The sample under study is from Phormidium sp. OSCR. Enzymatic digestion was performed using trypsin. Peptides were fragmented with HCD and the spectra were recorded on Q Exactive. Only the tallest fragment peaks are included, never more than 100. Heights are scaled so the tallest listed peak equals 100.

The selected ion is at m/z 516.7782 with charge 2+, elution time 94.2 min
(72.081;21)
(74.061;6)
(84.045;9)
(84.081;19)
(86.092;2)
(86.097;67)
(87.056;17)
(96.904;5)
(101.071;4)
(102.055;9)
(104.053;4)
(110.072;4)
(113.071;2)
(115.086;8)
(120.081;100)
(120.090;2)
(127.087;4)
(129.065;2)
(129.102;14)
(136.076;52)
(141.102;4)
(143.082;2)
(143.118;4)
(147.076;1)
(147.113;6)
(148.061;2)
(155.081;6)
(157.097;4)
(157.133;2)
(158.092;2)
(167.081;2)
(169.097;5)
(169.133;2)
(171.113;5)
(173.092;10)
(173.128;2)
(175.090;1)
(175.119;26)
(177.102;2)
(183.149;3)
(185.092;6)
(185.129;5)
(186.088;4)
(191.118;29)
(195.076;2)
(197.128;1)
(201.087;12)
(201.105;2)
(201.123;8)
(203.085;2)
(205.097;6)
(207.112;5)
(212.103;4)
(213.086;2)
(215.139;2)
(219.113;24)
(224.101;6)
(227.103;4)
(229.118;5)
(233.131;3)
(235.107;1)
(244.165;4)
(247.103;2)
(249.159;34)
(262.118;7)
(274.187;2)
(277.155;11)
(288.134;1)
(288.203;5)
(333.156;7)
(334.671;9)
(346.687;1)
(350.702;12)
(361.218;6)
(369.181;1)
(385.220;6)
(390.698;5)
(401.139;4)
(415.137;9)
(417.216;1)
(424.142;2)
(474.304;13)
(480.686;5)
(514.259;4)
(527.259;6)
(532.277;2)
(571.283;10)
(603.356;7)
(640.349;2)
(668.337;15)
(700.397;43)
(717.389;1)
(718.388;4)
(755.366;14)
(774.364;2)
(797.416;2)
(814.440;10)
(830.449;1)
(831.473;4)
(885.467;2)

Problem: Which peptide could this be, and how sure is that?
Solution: FANPELSVR
Confidence in the match: very strong

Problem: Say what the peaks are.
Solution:
V immonium: 72.08
E-H2O immonium: 84.05
L/I immonium: 86.10
N immonium: 87.06
E immonium: 102.06
F immonium: 120.08
y_1-NH3: 158.09
int LS-CO: 173.13
y_1: 175.12
int AN: 186.09
a_2: 191.12
b_2-H2O: 201.11
int LS: 201.12
int NP: 212.10
b_2: 219.11
int PE: 227.10
y_2: 274.19
b_3: 333.16
y_6++: 350.70
y_3: 361.22
y_4: 474.30
y_6: 700.40
y_7-NH3: 797.42
y_7: 814.44
y_8: 885.47

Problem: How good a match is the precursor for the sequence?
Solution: By calculation the m/z is 516.7773, which means an error of +1.8 ppm.

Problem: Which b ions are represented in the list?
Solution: b2 and b3.

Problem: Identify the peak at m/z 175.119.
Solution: The m/z 175.119 peak is y_1, meaning the last residue (R), charge 1+.

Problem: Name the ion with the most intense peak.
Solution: The signal at m/z 120.081 corresponds to F immonium, namely the immonium ion of phenylalanine.